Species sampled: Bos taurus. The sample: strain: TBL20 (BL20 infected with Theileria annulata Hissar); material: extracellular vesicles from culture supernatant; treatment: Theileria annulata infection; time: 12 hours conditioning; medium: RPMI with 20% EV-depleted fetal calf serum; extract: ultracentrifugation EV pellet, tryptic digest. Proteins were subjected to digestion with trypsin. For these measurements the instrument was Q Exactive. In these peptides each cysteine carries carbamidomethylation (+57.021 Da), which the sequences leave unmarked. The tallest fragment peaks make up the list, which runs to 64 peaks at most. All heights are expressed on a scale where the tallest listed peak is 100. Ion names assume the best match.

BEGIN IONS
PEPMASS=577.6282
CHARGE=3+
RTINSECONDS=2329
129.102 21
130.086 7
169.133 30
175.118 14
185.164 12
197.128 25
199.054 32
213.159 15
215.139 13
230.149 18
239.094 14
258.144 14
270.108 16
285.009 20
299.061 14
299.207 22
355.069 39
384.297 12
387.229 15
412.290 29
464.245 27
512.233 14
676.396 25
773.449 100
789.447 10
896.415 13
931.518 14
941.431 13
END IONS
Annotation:
ion	m/z
y1	175.118
internal-PGD	270.108
y7++	387.229
y4	464.245
internal-PGDLE	512.233
y6	676.396
y7	773.449
y9	931.518
Proposed peptide: CKPGDLESAPVLTTSR
Estimated confidence: high, 90%
Could also be: none
PTMs: only the fixed ones
Molecular formula: C72H123N21O26S
Theoretical neutral mass: 1729.8669 Da
Protein match: Cation-independent mannose-6-phosphate receptor (IGF2R, P08169)
Location: 595-610
Measured neutral mass: 1729.863 Da
Residues the ladder does not order: C1-E7, S8-A9, V11-L12, T13-S15